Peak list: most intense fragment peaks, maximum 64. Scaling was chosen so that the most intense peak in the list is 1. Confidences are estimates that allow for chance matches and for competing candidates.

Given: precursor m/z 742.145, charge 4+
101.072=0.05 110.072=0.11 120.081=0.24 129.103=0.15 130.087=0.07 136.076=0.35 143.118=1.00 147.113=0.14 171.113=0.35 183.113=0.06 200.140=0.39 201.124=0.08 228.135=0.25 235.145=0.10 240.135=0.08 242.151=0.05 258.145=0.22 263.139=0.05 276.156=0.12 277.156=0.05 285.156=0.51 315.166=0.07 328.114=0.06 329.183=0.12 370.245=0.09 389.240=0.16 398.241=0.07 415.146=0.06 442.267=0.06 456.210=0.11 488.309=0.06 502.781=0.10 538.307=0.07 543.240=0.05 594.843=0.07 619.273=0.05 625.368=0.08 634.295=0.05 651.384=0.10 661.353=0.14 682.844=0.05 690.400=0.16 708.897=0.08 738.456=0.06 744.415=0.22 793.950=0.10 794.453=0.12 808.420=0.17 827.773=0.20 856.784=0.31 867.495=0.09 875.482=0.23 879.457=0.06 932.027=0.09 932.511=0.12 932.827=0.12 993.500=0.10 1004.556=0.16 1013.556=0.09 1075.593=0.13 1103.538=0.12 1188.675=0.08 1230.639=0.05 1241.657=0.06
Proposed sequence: GINISPDDKYIYVADILAHEIHVLEK
Reliability: confident
From protein: Serum paraoxonase/arylesterase 2 (PON2, Q15165) | Protein's organism: Homo sapiens | Observed mass: 2964.551 Da | Stretches of unproven order: G1-I2, P6-K9
Peak assignments: 110.072 = Imm-H | 129.103 = y1-H2O+ | 130.087 = y1-NH3+ | 136.076 = Imm-Y | 143.118 = a2+ | 147.113 = y1+ | 171.113 = b2+ | 183.113 = int IS-H2O | 200.140 = int IN-CO | 201.124 = int IS | 228.135 = int IN | 235.145 = int YV-CO | 258.145 = y2-H2O+ | 263.139 = int YV | 276.156 = y2+ | 277.156 = int YI | 285.156 = b3+ | 315.166 = int NIS | 328.114 = int PDD | 370.245 = a4+ | 389.240 = y3+ | 398.241 = b4+ | 415.146 = int SPDD | 456.210 = int PDDK | 488.309 = y4+ | 502.781 = y8++ | 594.843 = y10++ | 619.273 = int PDDKY | 625.368 = y5+ | 651.384 = y11++ | 708.897 = y12++ | 738.456 = y6+ | 744.415 = y13++ | 793.950 = y14++ | 794.453 = y14++ isotope | 827.773 = y21+++ | 856.784 = y22+++ | 867.495 = y7+ | 875.482 = y15++ | 932.027 = y16++ | 1004.556 = y8+ | 1013.556 = y17++ | 1075.593 = y9+ | 1103.538 = b10+ | 1188.675 = y10+ | 1230.639 = b22-H2O++

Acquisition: The sample derives from Homo sapiens. Sample details: material: bladder tissue; method: LC-MS/MS, Q Exactive HF. Peptide fragmentation: HCD.